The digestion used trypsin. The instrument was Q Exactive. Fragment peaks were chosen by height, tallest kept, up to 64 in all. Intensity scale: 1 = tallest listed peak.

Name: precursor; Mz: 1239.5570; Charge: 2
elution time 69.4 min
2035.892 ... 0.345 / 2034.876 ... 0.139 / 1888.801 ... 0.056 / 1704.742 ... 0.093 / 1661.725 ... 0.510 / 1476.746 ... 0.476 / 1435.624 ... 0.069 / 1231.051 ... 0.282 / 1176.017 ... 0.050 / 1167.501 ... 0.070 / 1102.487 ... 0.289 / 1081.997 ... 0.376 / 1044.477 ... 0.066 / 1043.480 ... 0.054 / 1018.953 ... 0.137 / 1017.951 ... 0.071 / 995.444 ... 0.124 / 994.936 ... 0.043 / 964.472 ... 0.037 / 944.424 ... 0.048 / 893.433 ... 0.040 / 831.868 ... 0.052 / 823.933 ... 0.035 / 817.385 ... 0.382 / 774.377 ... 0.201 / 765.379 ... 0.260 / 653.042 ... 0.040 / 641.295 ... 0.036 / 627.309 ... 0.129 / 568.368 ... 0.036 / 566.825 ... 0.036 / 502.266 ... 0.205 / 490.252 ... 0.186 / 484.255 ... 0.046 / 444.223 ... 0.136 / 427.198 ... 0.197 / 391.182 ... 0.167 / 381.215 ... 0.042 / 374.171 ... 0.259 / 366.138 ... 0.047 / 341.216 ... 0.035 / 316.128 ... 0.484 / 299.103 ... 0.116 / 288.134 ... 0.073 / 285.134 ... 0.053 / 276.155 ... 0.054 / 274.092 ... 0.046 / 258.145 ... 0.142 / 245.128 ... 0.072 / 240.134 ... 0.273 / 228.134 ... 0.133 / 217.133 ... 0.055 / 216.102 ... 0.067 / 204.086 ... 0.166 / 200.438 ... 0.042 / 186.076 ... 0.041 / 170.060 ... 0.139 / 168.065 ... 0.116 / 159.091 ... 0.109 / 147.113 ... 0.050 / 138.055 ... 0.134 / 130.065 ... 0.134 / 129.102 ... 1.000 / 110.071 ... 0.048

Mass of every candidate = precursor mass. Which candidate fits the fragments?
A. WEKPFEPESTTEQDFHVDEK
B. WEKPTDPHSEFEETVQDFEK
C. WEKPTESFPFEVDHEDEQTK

A - WEKPFEPESTTEQDFHVDEK.

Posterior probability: 0.99
Fragment assignments:
* 110.071 = H immonium
* 129.102 = y(1)-H2O+
* 147.113 = y(1)+
* 159.091 = W immonium
* 217.133 = internal PF-CO
* 245.128 = internal PF
* 258.145 = y(2)-H2O+
* 276.155 = y(2)+
* 285.134 = internal FH
* 288.134 = a(2)+
* 316.128 = b(2)+
* 374.171 = internal PFE
* 391.182 = y(3)+
* 427.198 = b(3)-NH3+
* 444.223 = b(3)+
* 490.252 = y(4)+
* 502.266 = internal EKPF
* 627.309 = y(5)+
* 774.377 = y(6)+
* 817.385 = b(6)+
* 994.936 = b(16)++
* 1017.951 = y(17)++
* 1043.480 = b(8)+
* 1044.477 = b(17)++
* 1081.997 = y(18)++
* 1231.051 = p-NH3++
* 1435.624 = y(12)+
* 1661.725 = y(14)+
* 1704.742 = b(14)+
* 2034.876 = y(17)+